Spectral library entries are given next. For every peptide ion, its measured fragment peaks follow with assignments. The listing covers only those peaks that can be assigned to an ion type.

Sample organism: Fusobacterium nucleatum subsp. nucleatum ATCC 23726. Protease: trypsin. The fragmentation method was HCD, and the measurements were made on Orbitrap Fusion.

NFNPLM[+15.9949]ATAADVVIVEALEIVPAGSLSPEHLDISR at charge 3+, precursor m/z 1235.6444
183.149	35	internal PL-CO
211.144	42	internal PL
213.160	51	internal VI
229.119	76	internal VE
234.124	132	a(2)
243.134	62	internal LE
245.093	126	b(2)-NH3
262.119	333	b(2)
300.156	63	internal VEA
314.172	70	internal DVV
342.203	68	internal IVE
358.180	157	internal PLM[+15.9949]
359.136	53	b(3)-NH3
375.236	145	y(3)
376.163	128	b(3)
413.241	46	internal IVEA
429.218	60	internal PLM[+15.9949]A
443.215	36	internal EALE
490.263	61	y(4)
530.266	45	internal PLM[+15.9949]AT
603.348	44	y(5)
733.337	47	b(6)
739.886	158	y(14) 2+
804.374	38	b(7)
966.503	224	y(8)
1053.536	144	y(9)
1162.522	47	b(11)
1166.619	50	y(10)
1253.651	39	y(11)
1261.592	46	b(12)
1310.673	90	y(12)
1360.660	64	b(13)
1381.710	54	y(13)
1460.754	52	y(14)-H2O
1461.748	58	y(14)-NH3
1478.763	999	y(14)
1577.831	197	y(15)
1690.916	72	y(16)
1819.958	51	y(17)
P(correct): 99%

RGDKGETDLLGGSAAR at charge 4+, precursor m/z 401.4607
157.109	35	y(1)-H2O
158.093	166	y(1)-NH3
175.119	999	y(1)
222.122	41	y(5)-H2O 2+
228.134	36	internal LGG
229.130	50	b(4) 2+
246.157	103	y(2)
317.194	135	y(3)
322.162	42	b(6) 2+
329.157	133	b(3)
363.681	77	b(7)-H2O 2+
372.686	44	b(7) 2+
404.226	88	y(4)
421.194	51	b(8)-H2O 2+
430.199	154	b(8) 2+
461.248	65	y(5)
500.259	54	y(6)-H2O
518.269	347	y(6)
643.316	58	b(6)
859.390	96	b(8)
P(correct): 99%

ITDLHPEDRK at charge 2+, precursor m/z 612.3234
129.102	32	y(1)-H2O
187.144	76	a(2)
215.139	55	b(2)
223.156	44	internal LH-CO
251.151	98	internal LH
303.215	125	y(2)
312.156	122	b(3)-H2O
330.166	223	b(3)
366.178	46	internal DLH
382.197	29	y(6)-H2O 2+
391.202	139	y(6) 2+
418.242	104	y(3)
439.231	56	y(7)-NH3 2+
447.744	43	y(7) 2+
467.226	71	internal TDLH
498.232	55	internal PEDR
505.258	36	y(8) 2+
552.315	158	a(5)
555.781	94	y(9) 2+
580.310	100	b(5)
603.319	31	prec-H2O 2+
626.327	60	y(5)-H2O
627.313	69	y(5)-NH3
644.337	999	y(5)
763.387	26	y(6)-H2O
781.397	229	y(6)
894.480	66	y(7)
1009.507	85	y(8)
1110.556	38	y(9)
P(correct): 99%

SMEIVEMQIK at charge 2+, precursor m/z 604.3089
129.102	512	y(1)-H2O
130.086	175	y(1)-NH3
147.113	290	y(1)
191.085	999	a(2)
219.080	666	b(2)
242.187	74	y(2)-H2O
260.197	178	y(2)
324.192	72	internal EIV-H2O
342.203	128	internal EIV
348.123	398	b(3)
370.245	110	y(3)-H2O
371.139	146	internal EMQ-H2O
371.229	169	y(3)-NH3
388.256	96	y(3)
389.149	204	internal EMQ
471.247	97	internal EIVE
488.217	140	internal VEMQ
502.232	86	internal EMQI
519.296	312	y(4)
630.328	89	y(5)-H2O
648.338	355	y(5)
747.406	450	y(6)
860.489	186	y(7)
989.530	162	y(8)
P(correct): 99%